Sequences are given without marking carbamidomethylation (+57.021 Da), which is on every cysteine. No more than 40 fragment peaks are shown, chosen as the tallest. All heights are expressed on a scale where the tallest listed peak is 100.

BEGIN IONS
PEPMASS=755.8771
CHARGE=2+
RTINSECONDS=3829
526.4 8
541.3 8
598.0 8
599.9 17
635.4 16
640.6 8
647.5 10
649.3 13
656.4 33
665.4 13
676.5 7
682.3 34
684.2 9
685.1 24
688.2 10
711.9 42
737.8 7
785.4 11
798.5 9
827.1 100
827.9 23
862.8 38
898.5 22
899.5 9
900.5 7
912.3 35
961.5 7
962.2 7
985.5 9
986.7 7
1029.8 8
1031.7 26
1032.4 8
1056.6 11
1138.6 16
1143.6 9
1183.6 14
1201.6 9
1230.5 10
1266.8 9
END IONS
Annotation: y5 526.4, y11 1138.6, y12 1266.8, b6 656.4, b7 785.4, b8 898.5, b9 985.5, b10 1056.6, b11 1143.6, b12 1230.5, b13 2+ 665.4, b8 iso1 899.5
Candidate peptides:
#1 LMKPDAELSASSVY (confidence 99%)
PTMs: none | Calculated monoisotopic mass: 1509.7385 Da | Bond coverage: 10 of 13 | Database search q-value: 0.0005 | Taxon: Homo sapiens | Order not fixed by the main ion series: L1-M2, P4-A6

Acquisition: The sample under study is from Homo sapiens. Conditions of this sample: method: Orbitrap Fusion Lumos, chymotrypsin digest, CID. The enzyme used for digestion was chymotrypsin. Acquired with CID fragmentation. The fragment scans are low resolution (about ±0.5 m/z).